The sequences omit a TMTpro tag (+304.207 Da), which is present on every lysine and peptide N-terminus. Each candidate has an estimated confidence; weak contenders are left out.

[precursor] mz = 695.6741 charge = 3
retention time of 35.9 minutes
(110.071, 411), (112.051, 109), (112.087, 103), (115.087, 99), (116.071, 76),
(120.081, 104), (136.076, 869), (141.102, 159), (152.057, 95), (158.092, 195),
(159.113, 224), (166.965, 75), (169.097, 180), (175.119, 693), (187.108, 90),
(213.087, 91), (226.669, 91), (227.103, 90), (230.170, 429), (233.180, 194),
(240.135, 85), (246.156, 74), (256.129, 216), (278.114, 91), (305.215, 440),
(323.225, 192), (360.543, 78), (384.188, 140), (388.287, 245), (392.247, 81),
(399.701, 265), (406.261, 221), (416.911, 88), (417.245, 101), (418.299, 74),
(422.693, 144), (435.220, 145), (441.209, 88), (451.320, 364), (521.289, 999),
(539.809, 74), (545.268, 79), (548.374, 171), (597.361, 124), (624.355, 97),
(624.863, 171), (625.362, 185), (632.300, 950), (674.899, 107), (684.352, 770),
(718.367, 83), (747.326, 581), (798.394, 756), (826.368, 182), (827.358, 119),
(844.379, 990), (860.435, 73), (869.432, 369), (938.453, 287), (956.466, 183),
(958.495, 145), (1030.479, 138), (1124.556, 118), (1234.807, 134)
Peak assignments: 112.087 R-17 immonium; 136.076 Y immonium; 158.092 y1-17; 159.113 int SV-28; 169.097 int SV-18; 175.119 y1; 187.108 int SV; 213.087 int PD; 227.103 int PE; 278.114 int YN; 305.215 cleaved tag; 384.188 y3-17; 406.261 b1; 422.693 y8(2+); 441.209 y4-17; 521.289 b2; 545.268 y5; 632.300 y6; 684.352 b3; 747.326 y7; 798.394 b4; 826.368 y8-18; 827.358 y8-17; 844.379 y8; 869.432 b5; 938.453 b6-18; 956.466 b6; 1030.479 y10; 1124.556 b8-18
Peptide: TDYNASVSVPDSSGPER
Confidence in the match: 99%
Alternatives: -
Modified residues: only the fixed ones; Formula: C81[13C]7H138N22[15N]2O34; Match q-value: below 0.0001; Protein: Heterogeneous nuclear ribonucleoprotein K (HNRNPK, P61978); Location: 70-86; Measured neutral mass: 2084.000 Da

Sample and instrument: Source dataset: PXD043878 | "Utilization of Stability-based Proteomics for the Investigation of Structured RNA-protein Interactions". In terms of species, the sample is from Homo sapiens. The proteins were cleaved with trypsin. Mass spectrometer: Orbitrap Exploris 480. Fragmentation method: HCD.